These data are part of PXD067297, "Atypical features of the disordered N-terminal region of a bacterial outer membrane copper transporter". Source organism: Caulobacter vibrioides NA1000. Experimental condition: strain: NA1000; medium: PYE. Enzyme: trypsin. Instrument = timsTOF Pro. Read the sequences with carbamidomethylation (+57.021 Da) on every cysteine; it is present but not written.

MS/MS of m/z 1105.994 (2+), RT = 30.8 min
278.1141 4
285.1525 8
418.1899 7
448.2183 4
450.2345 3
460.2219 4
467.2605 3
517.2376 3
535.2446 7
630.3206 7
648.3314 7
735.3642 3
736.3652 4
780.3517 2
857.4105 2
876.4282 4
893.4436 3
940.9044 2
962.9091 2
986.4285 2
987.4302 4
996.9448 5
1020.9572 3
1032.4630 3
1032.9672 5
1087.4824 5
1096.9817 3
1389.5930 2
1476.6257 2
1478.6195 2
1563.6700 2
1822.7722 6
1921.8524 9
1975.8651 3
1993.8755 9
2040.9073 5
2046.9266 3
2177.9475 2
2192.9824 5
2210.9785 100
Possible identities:
#1 GINYSISSACATSAHCIGAAAE - 99%
PTMs: only the fixed ones | Formula: C90H143N27O34S2 | Matched intensity: 78% | Bonds covered: 14 of 21 | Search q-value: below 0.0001 | Protein: 3-oxoacyl-[acyl-carrier-protein] synthase 1 (CCNA_03835, A0A0H3CCM3) | Location: 152-173 | Measured neutral mass: 2209.973 Da | Peptide ends: one end was not made by the enzyme | Residues whose order the peaks leave open: G1-I2, C10-A11, S13-I17, G18-A19
Fragment ions: 285.15 (b3); 418.19 (y5); 448.22 (b4); 517.24 (b5-H2O); 535.24 (b5); 630.32 (b6-H2O); 648.33 (b6); 735.36 (b7); 893.44 (b9); 986.43 (y10); 996.94 (b20^2); 1020.96 (y20^2); 1032.46 (b21^2); 1032.97 (b21^2 M+1); 1087.48 (y11); 1096.98 (parent-H2O^2); 1389.59 (y14); 1476.63 (y15); 1563.67 (y16); 1921.85 (b19); 1975.87 (b20-NH3); 2040.91 (y20); 2046.93 (b21-NH3); 2210.98 (parent)